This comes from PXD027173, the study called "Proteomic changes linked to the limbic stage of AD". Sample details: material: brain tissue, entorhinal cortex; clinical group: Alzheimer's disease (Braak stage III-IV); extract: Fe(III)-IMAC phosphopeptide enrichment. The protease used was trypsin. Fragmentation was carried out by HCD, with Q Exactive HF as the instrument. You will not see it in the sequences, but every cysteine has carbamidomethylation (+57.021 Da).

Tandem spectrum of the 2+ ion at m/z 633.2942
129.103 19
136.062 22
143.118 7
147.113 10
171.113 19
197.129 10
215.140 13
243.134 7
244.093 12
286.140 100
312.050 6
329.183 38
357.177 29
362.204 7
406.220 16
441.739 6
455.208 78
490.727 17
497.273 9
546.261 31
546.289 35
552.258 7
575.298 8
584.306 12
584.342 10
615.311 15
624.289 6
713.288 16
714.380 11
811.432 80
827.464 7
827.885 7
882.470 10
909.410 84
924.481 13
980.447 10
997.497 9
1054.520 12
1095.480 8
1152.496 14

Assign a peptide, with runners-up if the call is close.
LGDAPVS[Phospho]PSSQK (confident, 99%)

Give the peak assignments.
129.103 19 y1-18
136.062 22 ?
143.118 7 a2
147.113 10 y1
171.113 19 b2
197.129 10 internal-PV
215.140 13 ?
243.134 7 ?
244.093 12 internal-GDA
286.140 100 b3
312.050 6 ?
329.183 38 a4
357.177 29 b4
362.204 7 y3
406.220 16 y8-98^2
441.739 6 y9-98^2
455.208 78 y8^2
490.727 17 y9^2
497.273 9 ?
546.261 31 ?
546.289 35 y5
552.258 7 ?
575.298 8 ?
584.306 12 prec-98^2
584.342 10 ?
615.311 15 y6-98
624.289 6 prec-18^2
713.288 16 y6
714.380 11 y7-98
811.432 80 y8-98
827.464 7 ?
827.885 7 ?
882.470 10 y9-98
909.410 84 y8
924.481 13 ?
980.447 10 y9
997.497 9 y10-98
1054.520 12 y11-98
1095.480 8 y10
1152.496 14 y11

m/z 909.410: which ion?
For m/z 909.410, the assignment is y8: the last 8 residues (PVSPSSQK), charge 1+.

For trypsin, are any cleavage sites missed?
It has none.

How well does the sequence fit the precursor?
Calculated m/z 633.2923 implies an error of +3.0 ppm.